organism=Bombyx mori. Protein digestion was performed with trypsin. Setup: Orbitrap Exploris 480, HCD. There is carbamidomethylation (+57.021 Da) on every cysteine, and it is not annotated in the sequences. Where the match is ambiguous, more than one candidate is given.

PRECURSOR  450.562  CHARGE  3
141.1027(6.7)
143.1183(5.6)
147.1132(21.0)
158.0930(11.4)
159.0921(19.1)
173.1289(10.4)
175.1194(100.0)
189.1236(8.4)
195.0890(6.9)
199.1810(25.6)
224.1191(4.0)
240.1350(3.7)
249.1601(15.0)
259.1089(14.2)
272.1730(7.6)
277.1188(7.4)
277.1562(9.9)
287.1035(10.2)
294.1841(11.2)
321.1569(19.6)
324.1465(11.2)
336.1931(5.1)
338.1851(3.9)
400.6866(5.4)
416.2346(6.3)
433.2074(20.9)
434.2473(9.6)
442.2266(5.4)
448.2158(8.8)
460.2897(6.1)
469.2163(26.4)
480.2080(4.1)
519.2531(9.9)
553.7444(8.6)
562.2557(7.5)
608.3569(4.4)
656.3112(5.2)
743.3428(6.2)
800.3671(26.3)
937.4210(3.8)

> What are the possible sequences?
LIWHGSHASGER
ID confidence: almost certain
Alternative assignments: none in contention

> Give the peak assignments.
y1-17 158.0930
imm(W) 159.0921
y1 175.1194
int(HG) 195.0890
a2 199.1810
int(WH) 324.1465
y8^2 400.6866
y4 448.2158
y9^2 469.2163
y5 519.2531
y10-17^2 553.7444
y10^2 562.2557
y6 656.3112
y7 743.3428
y8 800.3671
y9 937.4210

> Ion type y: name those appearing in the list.
y1, y4, y5, y6, y7, y8, y9 and y10.

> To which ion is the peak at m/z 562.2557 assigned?
That's y10^2 at m/z 562.2557, in other words the last 10 residues (WHGSHASGER), charge 2+.

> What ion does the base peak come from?
The identity of the m/z 175.1194 peak is y1: the last residue (R), charge 1+.